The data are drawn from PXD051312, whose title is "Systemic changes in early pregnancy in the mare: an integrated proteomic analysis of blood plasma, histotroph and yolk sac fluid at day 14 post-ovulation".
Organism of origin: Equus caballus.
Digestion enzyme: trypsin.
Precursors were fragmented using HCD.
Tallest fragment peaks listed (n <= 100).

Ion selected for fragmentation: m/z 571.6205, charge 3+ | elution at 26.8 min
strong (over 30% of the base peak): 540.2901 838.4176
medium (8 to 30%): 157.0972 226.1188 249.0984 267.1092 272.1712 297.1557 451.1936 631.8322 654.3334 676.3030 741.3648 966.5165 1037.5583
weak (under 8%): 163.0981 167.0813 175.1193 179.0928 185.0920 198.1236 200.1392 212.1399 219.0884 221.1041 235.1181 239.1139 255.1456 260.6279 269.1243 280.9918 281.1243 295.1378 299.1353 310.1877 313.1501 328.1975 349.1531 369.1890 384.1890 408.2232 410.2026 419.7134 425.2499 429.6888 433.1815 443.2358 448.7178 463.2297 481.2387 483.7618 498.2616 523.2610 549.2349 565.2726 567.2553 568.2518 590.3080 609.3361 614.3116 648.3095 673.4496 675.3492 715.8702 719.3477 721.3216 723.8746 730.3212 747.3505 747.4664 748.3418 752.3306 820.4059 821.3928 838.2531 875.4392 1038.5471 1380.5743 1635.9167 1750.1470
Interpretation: [+42.0106]-SHPSPQAKPSNPGNPR, secure
Precursor mass error: +0.4 ppm | Matched intensity: 89% | Cleavages seen: 12 of 15 | Precursor neutral mass: 1711.840 Da | Order not shown by the fragments: S1-H2, P5-Q6, G13-N14
Fragment ions:
175.12	y1
272.17	y2
443.24	y4
540.29	y5
654.33	y6
741.36	y7
838.42	y8
419.71	y8^2
966.52	y9
483.76	y9^2
1037.56	y10
631.83	y12^2
675.35	y13^2
723.87	y14^2
267.11	b2
451.19	b4
676.30	b6
747.35	b7
875.44	b8
255.15	y2-17
369.19	y3-17
523.26	y5-17
820.41	y8-18
821.39	y8-17
249.10	b2-18
433.18	b4-18
730.32	b7-17
239.11	a2
648.31	a6
719.35	a7
157.10	internal-PS-28
167.08	internal-PS-18
185.09	internal-PS
198.12	internal-PQ-28
200.14	internal-AK
226.12	internal-PQ
235.12	internal-HP
269.12	internal-NPG
281.12	internal-PSN-18
295.14	internal-SPQ-18
297.16	internal-PQA
299.14	internal-PSN
313.15	internal-SPQ
328.20	internal-QAK
384.19	internal-SPQA
410.20	internal-PSPQ
425.25	internal-PQAK
481.24	internal-PSPQA
567.26	internal-PSNPGN
609.34	internal-PSPQAK